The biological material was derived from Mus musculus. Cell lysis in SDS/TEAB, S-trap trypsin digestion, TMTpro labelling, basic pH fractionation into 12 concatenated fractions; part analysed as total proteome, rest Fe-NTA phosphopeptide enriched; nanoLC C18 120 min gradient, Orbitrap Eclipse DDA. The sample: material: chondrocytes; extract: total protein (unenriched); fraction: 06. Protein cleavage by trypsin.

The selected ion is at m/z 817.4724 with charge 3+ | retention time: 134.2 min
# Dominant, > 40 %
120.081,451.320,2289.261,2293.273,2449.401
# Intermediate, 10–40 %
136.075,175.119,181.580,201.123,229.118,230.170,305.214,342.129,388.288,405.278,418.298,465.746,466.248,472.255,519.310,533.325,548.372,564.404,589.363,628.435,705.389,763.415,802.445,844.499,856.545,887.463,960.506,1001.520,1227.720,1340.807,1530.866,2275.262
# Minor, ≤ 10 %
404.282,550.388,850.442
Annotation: y1 at 451.320 | y2 at 564.404 | y8 at 1227.720 | y9 at 1340.807 | y12²⁺ at 844.499 | b4 at 763.415 | b5 at 850.442 | immonium F at 120.081 | tag ion at 305.214
Sequence: (tmtpro)-TELDSFLIEITANILK(tmtpro) and a sodium ion in place of a proton (+21.982 Da), position not fixed by the fragments [possible, 40%]
Neutral mass: 2449.395 Da